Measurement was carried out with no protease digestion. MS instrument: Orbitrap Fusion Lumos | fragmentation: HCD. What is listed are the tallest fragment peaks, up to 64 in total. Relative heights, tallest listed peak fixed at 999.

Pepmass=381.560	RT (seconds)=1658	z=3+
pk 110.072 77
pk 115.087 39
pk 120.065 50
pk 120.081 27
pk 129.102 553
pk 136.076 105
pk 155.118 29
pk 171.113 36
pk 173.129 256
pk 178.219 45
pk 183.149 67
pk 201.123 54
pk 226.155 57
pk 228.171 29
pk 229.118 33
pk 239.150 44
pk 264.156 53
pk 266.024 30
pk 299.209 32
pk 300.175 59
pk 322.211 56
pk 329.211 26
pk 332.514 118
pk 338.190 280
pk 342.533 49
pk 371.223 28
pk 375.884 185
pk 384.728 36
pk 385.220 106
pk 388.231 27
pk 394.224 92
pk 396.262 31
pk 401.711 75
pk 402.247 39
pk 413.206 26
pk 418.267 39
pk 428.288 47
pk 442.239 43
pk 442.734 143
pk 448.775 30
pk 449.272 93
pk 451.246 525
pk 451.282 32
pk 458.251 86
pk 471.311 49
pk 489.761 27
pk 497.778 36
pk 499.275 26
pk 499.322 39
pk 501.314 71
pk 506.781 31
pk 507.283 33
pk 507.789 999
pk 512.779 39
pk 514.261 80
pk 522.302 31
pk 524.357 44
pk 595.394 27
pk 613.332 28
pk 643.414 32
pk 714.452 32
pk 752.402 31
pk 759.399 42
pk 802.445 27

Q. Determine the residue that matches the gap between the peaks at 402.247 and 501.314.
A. The gap comes to 99.067. The residue that fits is valine (V), residue mass 99.068.

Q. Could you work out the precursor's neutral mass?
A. Taking the proton mass 1.00728 off the m/z and then multiplying by 3 gives 1141.658 Da.

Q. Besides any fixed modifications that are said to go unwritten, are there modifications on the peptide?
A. No.

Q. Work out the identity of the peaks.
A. y3 +RNL 402.247, y4 +V 501.314, y6 +EE 759.399, y7²⁺ +R 458.251, y8²⁺ +V 507.789, b2 +KV 228.171, b7²⁺ 449.272, y2-NH3 229.118, y3-NH3 385.220, y5-NH3 613.332, y8-NH3²⁺ 499.275, b8-NH3²⁺ 497.778, p-NH3³⁺ 375.884, internal VREE 514.261

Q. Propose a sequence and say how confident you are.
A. KVREEVRNL
Reliability: 99%

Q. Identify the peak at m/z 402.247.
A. The m/z 402.247 peak is y3, meaning the last 3 residues (RNL), charge 1+.

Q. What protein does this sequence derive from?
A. Sterile alpha motif domain-containing protein 12 (SAMD12, Q8N8I0), residues 141 to 149.

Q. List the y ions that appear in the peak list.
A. y3, y4, y6, y7 and y8.

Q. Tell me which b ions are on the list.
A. b2 and b7.